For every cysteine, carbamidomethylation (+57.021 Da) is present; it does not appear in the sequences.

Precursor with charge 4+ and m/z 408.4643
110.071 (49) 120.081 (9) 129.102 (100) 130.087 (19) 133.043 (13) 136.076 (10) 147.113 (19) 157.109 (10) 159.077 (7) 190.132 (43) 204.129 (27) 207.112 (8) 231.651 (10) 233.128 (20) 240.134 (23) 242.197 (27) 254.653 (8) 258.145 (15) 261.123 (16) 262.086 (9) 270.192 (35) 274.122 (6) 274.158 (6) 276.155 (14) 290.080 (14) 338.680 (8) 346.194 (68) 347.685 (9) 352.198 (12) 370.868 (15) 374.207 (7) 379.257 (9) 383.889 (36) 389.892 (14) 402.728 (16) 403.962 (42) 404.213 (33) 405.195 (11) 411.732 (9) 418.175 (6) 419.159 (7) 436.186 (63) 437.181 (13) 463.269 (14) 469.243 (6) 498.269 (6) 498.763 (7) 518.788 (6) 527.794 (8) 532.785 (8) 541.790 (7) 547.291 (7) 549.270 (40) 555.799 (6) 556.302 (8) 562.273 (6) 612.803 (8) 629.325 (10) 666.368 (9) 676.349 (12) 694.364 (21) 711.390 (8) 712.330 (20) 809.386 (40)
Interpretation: RIHTGEKPYICEK
How sure: secure
Modifications: only the fixed ones
Chemical formula: C71H115N21O21S
Precursor mass error: -1.0 ppm
Explained intensity: 72%
Peaks accounted for:
- y1 +K, 147.113
- y2 +E, 276.155
- y3 +C, 436.186
- y4 +I, 549.270
- y5 +Y, 712.330
- y6 +P, 809.386
- y6²⁺, 405.195
- y7²⁺ +K, 469.243
- y9²⁺ +GE, 562.273
- y10²⁺ +T, 612.803
- b2 +RI, 270.192
- b3²⁺ +H, 204.129
- b4²⁺ +T, 254.653
- b6 +GE, 694.364
- b6²⁺, 347.685
- b7²⁺ +K, 411.732
- b9²⁺ +PY, 541.790
- y1-H2O, 129.102
- y1-NH3, 130.087
- y2-H2O, 258.145
- y3-H2O, 418.175
- y3-NH3, 419.159
- b5-H2O²⁺, 274.158
- b6-H2O, 676.349
- b6-H2O²⁺, 338.680
- b7-H2O²⁺, 402.728
- b9-H2O²⁺, 532.785
- a2, 242.197
- a3, 379.257
- a6, 666.368
- prec-H2O⁴⁺, 403.962
- prec-NH3⁴⁺, 404.213
- int TG, 159.077
- int PY-CO, 233.128
- int PY, 261.123
- int CE-CO, 262.086
- int IC, 274.122
- int CE, 290.080
- int IHT, 352.198
- int PYI, 374.207
- immonium H, 110.071
- immonium C(cam), 133.043
- immonium Y, 136.076

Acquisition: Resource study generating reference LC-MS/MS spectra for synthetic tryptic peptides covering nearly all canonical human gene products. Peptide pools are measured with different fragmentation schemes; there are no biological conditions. The sample: run type: standard. Fragmentation was carried out by HCD. These are synthetic peptides, not a digest.